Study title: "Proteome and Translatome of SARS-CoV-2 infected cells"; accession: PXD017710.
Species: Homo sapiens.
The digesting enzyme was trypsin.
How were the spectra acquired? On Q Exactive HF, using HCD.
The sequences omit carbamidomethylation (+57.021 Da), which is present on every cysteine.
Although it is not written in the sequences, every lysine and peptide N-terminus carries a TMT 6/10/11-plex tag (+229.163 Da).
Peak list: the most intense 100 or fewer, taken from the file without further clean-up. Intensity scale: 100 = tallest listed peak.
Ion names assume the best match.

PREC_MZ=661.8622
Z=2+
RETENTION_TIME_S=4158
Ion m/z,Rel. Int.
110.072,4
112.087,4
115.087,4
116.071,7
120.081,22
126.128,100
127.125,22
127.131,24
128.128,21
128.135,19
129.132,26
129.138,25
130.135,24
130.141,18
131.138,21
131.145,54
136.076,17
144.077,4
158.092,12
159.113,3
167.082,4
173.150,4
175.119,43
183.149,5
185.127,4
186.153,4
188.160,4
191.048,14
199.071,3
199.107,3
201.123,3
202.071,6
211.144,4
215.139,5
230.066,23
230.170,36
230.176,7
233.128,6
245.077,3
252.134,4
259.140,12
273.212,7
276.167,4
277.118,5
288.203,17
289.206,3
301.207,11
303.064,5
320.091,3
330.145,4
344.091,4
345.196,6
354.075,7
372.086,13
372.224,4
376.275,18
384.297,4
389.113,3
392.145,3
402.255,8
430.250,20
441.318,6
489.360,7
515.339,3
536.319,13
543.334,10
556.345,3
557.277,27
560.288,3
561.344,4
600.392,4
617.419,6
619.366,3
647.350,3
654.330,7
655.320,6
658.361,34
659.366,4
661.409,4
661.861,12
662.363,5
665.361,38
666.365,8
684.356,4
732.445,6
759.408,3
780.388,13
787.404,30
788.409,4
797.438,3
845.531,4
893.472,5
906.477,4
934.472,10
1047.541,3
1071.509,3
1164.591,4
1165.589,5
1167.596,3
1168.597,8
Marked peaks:
tag reporter 126.128
tag reporter 131.145
y1 175.119
y5 665.361
tag ion 230.170
b4 658.361
b5 787.404
tag reporter 129.132
tag reporter 129.138
tag reporter 127.131
tag reporter 130.135
tag reporter 127.125
F immonium 120.081
tag reporter 131.138
tag reporter 128.128
b2 430.250
tag reporter 128.135
tag reporter 130.141
y6 780.388
y4 536.319
y2-NH3 259.140
y1-NH3 158.092
precursor^2+ 661.861
b1 301.207
b6 934.472
b3 543.334
a2 402.255
y5 iso1 666.365
a1 273.212
internal LT 215.139
y7 893.472
internal EF 277.118
precursor^2+ iso1 662.363
b4 iso1 659.366
y2 276.167
a6 906.477
b5 iso1 788.409
R-NH3 immonium 112.087
y3-NH3 372.224
internal N[Deamidated]EF 392.145
internal N[Deamidated]E 245.077
y5-H2O 647.350
a5 759.408
a3 515.339
Peptide call: AELN[Deamidated]EFLTR
Confidence: almost certain, 99%
Alternatives: -
Mods: deamidation on N4
Chemical formula: C56[13C]4H96N13[15N]O19
Explained intensity: 68%
Cleavages seen: 8 of 8
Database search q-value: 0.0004
From protein: Small ribosomal subunit protein uS3 (RPS3, P23396)
Location: 19-27
Neutral mass: 1321.710 Da